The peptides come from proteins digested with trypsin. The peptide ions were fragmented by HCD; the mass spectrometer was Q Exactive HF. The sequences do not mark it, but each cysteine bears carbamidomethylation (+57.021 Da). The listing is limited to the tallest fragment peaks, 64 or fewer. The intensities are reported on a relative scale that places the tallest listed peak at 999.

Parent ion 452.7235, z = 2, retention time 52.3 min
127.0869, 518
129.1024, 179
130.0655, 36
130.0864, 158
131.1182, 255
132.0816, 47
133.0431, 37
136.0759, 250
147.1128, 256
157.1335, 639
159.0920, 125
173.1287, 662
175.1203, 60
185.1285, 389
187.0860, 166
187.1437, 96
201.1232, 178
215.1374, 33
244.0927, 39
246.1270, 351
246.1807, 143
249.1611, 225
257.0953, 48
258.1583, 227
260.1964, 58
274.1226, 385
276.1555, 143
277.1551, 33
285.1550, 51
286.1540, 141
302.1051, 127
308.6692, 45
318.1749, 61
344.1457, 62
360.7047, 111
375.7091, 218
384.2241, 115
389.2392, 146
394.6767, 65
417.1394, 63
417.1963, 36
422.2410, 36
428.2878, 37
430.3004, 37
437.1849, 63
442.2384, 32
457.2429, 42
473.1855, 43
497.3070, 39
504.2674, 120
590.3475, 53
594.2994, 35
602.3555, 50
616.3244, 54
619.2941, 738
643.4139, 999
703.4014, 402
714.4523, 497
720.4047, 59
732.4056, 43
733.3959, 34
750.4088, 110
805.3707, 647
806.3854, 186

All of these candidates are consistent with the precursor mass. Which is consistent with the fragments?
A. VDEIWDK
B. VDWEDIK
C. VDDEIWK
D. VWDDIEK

VWDDIEK, option D. Matched b and y ions: 3 for A, 4 for B, 2 for C and 7 for D.

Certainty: 99%
Explained peaks: 129.1024 (y1-H2O+), 130.0864 (y1-NH3+), 147.1128 (y1+), 159.0920 (immonium W), 258.1583 (a2+), 276.1555 (y2+), 286.1540 (b2+), 344.1457 (int(DDI)), 389.2392 (y3+), 394.6767 (y6-NH3++), 417.1394 (int(WDD)), 473.1855 (int(DDIE)), 504.2674 (y4+), 619.2941 (y5+), 805.3707 (y6+)